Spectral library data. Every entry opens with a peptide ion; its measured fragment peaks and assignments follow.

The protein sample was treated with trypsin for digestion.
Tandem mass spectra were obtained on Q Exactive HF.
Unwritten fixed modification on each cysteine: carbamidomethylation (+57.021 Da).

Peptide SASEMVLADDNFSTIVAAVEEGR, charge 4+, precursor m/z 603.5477
171.113:14 = internal VA
175.119:19 = y1
182.082:7
185.165:8
187.071:13 = internal AD
187.144:16 = internal TI-CO
189.088:8 = internal ST
199.071:8 = internal SE-H2O
201.124:9
215.139:11 = internal TI
217.082:12 = internal SE
217.243:7
230.078:9 = internal DN
232.140:22 = y2
288.119:7 = internal ASE
345.105:8 = internal DDN
348.123:19 = internal SEM
357.141:15 = b4-H2O
361.183:31 = y3
375.151:13 = b4
429.192:7
430.194:9
442.963:100
472.217:11 = y4-H2O
488.182:21 = b5-H2O
490.228:70 = y4
492.173:7 = internal DDNF
506.193:17 = b5
563.209:12
587.251:13 = b6-H2O
589.297:65 = y5
605.264:18 = b6
640.400:8
660.334:71 = y6
716.253:7
731.371:88 = y7
830.439:48 = y8
943.525:14 = y9
1044.571:9 = y10
1131.604:11 = y11
Probability correct: 99%